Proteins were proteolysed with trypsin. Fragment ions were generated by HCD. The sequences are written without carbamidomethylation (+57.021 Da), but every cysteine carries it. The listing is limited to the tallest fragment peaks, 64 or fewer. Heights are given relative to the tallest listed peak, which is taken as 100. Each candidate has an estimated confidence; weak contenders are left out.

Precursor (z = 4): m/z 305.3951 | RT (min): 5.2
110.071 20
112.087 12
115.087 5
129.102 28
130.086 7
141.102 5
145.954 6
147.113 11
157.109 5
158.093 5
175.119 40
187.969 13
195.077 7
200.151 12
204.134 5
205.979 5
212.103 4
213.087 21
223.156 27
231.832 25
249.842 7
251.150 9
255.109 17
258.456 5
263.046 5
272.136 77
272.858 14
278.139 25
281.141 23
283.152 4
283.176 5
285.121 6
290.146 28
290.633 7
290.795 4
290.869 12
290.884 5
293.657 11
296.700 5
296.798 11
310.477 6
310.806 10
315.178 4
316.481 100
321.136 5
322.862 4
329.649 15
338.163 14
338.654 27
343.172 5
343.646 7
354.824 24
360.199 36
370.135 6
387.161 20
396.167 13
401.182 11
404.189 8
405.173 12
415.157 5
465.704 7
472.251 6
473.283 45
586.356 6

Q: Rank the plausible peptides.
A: RDDRDRDDR - 99%

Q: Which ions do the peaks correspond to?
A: {"y7^3+": 316.481, "b2": 272.136, "y1": 175.119, "y2": 290.146, "y5^2+": 338.654, "y6^3+": 278.139, "y8^3+": 354.824, "y4^2+": 281.141, "b3": 387.161, "b2-17": 255.109, "b5^2+": 329.649, "y3": 405.173, "imm. R-17": 112.087, "y7-17^2+": 465.704, "b7^3+": 310.477, "b3-17": 370.135, "y1-17": 158.093, "b5-17^2+": 321.136, "y1-18": 157.109}

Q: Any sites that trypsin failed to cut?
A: 3 (after R1, R4 and R6).